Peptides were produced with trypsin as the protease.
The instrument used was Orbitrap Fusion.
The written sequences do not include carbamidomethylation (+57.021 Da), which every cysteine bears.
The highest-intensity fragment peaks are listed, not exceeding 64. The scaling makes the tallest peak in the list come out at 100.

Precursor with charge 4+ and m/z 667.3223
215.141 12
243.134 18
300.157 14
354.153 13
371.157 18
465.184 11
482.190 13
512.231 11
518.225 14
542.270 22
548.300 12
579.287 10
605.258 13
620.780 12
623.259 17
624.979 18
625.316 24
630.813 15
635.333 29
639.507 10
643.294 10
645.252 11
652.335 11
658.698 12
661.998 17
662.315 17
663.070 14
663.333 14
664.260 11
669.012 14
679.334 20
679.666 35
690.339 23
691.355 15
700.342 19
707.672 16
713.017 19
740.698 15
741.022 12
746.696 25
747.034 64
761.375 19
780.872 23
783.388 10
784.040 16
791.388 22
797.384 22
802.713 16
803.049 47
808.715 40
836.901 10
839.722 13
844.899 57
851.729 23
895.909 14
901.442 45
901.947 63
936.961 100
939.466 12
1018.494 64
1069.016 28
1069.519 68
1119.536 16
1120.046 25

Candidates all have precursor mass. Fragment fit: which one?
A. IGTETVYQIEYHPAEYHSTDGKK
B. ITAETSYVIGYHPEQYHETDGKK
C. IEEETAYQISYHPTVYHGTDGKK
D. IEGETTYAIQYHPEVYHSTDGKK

The peptide is IEGETTYAIQYHPEVYHSTDGKK (D). Tally of matched b and y ions: 3 for A, 5 for B, 4 for C and 18 for D.

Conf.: 99%
Ions assigned: y5 at 548.30; y6 at 635.33; y11++ at 630.81; y13++ at 780.87; y14++ at 844.90; y15++ at 901.44; y16++ at 936.96; y16+++ at 624.98; y17++ at 1018.49; y17+++ at 679.33; y18++ at 1069.02; y18+++ at 713.02; y19++ at 1119.54; y19+++ at 746.70; y21+++ at 808.72; y22+++ at 851.73; b2 at 243.13; b3 at 300.16; y12-H2O++ at 690.34; b5-H2O at 512.23; a2 at 215.14; precursor-NH3++++ at 663.07; int. IQYH at 542.27; y16+++ isotope at 625.32; y17+++ isotope at 679.67; y19+++ isotope at 747.03; y15++ isotope at 901.95; y18++ isotope at 1069.52; y19++ isotope at 1120.05